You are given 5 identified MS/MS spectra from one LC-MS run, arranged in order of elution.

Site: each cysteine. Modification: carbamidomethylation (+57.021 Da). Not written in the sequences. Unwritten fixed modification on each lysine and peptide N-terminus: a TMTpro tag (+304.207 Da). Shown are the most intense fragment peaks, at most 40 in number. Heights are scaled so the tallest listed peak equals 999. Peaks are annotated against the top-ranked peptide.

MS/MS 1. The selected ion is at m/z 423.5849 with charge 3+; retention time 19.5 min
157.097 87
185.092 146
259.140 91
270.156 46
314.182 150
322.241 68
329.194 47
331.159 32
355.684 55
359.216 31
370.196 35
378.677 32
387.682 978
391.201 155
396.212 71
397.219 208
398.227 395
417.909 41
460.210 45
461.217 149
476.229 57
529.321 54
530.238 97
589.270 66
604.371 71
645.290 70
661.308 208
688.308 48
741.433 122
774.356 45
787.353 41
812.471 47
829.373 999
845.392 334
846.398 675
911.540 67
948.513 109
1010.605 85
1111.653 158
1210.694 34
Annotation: z3 +VTR = 359.22 | z5 +AV = 529.32 | b5++ = 398.23 | c3 +APN = 604.37 | c4 +H = 741.43 | c5 +A = 812.47 | c6 +V = 911.54 | c7 +V = 1010.61 | c8 +T = 1111.65 | y2-NH3 = 259.14 | p-NH3+++ = 417.91
Peptide call: APNHAVVTR
Match probability: 0.99
Molecular formula: C49[13C]7H94N16[15N]2O15
Explained intensity: 19%
Cleavages seen: 6 of 8

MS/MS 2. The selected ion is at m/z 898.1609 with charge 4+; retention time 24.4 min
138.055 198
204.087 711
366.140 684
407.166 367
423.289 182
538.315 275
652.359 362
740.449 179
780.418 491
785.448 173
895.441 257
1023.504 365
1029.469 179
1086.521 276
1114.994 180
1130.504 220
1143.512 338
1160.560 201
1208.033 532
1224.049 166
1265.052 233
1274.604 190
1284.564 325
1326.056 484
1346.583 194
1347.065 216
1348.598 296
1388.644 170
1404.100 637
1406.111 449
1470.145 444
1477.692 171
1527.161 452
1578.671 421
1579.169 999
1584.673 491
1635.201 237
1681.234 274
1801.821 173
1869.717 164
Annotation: y27++ = 1224.05 | z24++ = 1130.50 | z28++ = 1284.56 | z29++ +Q = 1348.60 | z30++ +D = 1406.11 | z32++ +AG = 1470.15 | z33++ +N = 1527.16 | z34++ +D = 1584.67 | c1 +T = 423.29 | c2 +D = 538.32 | c3 +N = 652.36 | c5 +AG = 780.42 | c6 +D = 895.44 | c7 +Q = 1023.50 | c8 +H = 1160.56 | c10 +GG = 1274.60 | c12 +GG = 1388.64 | c19 = 1801.82 | c23++ = 1029.47 | c26++ +GGG = 1114.99 | c27++ +G = 1143.51 | c28++ +E = 1208.03 | c29++ +N = 1265.05 | c30++ +Y = 1346.58 | c31++ +D = 1404.10 | c34++ +DPH = 1578.67 | z4+H = 785.45 | z11+H = 1477.69 | c34++ 13C = 1579.17
Peptide call: TDNAGDQHGGGGGGGGGAGAAGGGGGGENYDDPHK
Match probability: 0.99
Molecular formula: C132[13C]14H219N45[15N]4O57
Explained intensity: 72%
Cleavages seen: 19 of 34

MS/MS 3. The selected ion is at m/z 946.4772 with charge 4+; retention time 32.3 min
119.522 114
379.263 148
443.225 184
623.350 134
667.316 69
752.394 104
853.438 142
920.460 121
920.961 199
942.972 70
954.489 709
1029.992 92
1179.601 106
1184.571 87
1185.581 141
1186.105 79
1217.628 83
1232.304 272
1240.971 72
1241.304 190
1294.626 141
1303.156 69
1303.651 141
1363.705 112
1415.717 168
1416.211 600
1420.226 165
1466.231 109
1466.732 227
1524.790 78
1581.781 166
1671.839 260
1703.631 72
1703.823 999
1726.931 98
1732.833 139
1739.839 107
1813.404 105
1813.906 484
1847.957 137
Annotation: z23++ = 1303.16 | z25++ +QP = 1415.72 | z26++ +T = 1466.23 | c1 +G = 379.26 | c3 +M(ox)P = 623.35 | c4 +E = 752.39 | c5 +T = 853.44 | c6 +T = 954.49 | c8 +QP = 1179.60 | c9 +D = 1294.63 | c10 +K = 1726.93 | c27++ = 1671.84 | c30++ +GPE = 1813.40 | z4+H = 443.23 | z6+H = 667.32 | z23++ 13C = 1303.65 | z26++ 13C = 1466.73
Peptide call: GM(ox)PETTQPDKQCGQVAAAAAAQPPASHGPER
Match probability: 0.90
Molecular formula: C146[13C]14H258N44[15N]4O53S2
Explained intensity: 39%
Cleavages seen: 10 of 30

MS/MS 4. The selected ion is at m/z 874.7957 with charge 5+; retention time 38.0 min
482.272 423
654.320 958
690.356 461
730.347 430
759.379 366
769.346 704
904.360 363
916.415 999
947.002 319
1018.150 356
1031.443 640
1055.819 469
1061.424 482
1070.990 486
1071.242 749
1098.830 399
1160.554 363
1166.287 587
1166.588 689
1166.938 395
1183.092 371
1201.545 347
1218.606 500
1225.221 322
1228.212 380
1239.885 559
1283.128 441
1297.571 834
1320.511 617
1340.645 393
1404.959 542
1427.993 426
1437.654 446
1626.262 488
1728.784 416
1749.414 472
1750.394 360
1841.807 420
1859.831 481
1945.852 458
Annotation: z12++ = 730.35 | z27+++ = 1201.55 | z28+++ +D = 1239.89 | c1 +C = 482.27 | c3 +DG = 654.32 | c4 +D = 769.35 | c5 +F = 916.42 | c6 +D = 1031.44 | c8 +CE = 1320.51 | c12++ = 904.36 | c15++ +EAN = 1061.42 | c21+++ = 1055.82 | c22+++ +E = 1098.83 | c25++ +EVC = 1841.81 | c25+++ = 1228.21 | c30+++ = 1404.96 | z6+H = 690.36
Peptide call: CDGDFDCEDRTDEANCPTKRPEEVCGPTQFR
Match probability: 0.90
Molecular formula: C166[13C]14H279N49[15N]4O65S4
Explained intensity: 46%
Cleavages seen: 13 of 30

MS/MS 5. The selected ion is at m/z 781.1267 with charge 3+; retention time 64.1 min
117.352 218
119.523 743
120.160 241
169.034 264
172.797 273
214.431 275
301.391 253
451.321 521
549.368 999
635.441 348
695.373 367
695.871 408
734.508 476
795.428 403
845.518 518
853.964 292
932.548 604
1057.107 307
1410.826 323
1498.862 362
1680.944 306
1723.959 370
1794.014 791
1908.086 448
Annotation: y1 +K = 451.32 | y3 +AI = 635.44 | y4 +V = 734.51 | z10 = 1410.83 | z14 = 1794.01 | c2 +NL = 549.37 | c5 +QPA = 845.52 | c6 +S = 932.55 | c13 = 1723.96 | c15 +AI = 1908.09 | z11+H = 1498.86
Peptide call: NLQPASEYTVSLVAIK
Match probability: 0.90
Molecular formula: C94[13C]14H179N21[15N]4O31
Explained intensity: 57%
Cleavages seen: 6 of 15

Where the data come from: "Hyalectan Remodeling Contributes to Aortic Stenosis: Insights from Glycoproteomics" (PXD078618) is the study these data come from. Biological source: Homo sapiens. The sample: material: aortic valve leaflet; extract: guanidine HCl extract, glycopeptide enriched (HILIC-Z); multiplexed groups: control valve, noncalcified and calcified regions of diseased valve, pooled reference. The protein sample was treated with trypsin for digestion. The fragmentation method was EThcD, and the measurements were made on Orbitrap Ascend.